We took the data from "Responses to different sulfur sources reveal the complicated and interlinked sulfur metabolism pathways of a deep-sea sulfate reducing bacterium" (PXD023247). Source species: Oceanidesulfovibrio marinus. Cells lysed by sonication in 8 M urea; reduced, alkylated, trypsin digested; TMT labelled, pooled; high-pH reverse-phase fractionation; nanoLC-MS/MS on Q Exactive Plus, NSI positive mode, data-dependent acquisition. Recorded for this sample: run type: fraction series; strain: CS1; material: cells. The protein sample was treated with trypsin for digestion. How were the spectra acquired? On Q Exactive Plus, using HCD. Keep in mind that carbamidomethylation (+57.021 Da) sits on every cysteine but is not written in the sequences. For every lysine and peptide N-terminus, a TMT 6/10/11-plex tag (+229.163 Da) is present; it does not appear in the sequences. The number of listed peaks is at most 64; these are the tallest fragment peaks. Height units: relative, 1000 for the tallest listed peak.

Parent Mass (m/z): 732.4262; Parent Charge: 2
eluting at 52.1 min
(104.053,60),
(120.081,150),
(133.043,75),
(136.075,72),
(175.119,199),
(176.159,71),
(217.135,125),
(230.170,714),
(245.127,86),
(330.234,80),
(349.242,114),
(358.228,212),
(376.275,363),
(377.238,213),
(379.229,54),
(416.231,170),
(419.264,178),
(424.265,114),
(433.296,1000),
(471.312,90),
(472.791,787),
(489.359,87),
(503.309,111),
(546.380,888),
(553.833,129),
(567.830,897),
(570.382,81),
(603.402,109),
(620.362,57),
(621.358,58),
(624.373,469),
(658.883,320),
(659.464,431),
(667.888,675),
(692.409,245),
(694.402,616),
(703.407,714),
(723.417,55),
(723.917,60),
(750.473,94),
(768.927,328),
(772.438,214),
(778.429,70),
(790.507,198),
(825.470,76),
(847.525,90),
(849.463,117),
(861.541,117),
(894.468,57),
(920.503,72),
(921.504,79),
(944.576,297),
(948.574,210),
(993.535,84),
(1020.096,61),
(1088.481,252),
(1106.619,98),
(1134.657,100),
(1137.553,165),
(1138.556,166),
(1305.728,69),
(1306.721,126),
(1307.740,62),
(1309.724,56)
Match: QIVSDLLGFSR
ID confidence: probable, 90%
Other candidates: none close
Modified residues: only the fixed ones; Chemical formula: C63[13C]4H111N16[15N]O19
Fragment annotation:
y1 175.119
y6 692.409
y8 894.468
y9 993.535
y10 1106.619
b1 358.228
b2 471.312
b3 570.382
b5 772.438
y2-17 245.127
a1 330.234
parent-18^2 723.417
parent-17^2 723.917
immonium F 120.081
cleaved tag 230.170
Likely also present: LNYGTAACGIPPFNLK (3+), giving y1 376.275, y2 489.359, y3 603.402, b3 620.362, y4 750.473, b5 778.429, y5 847.525, b6 849.463, b7 920.503, y6 944.576, b9 1137.553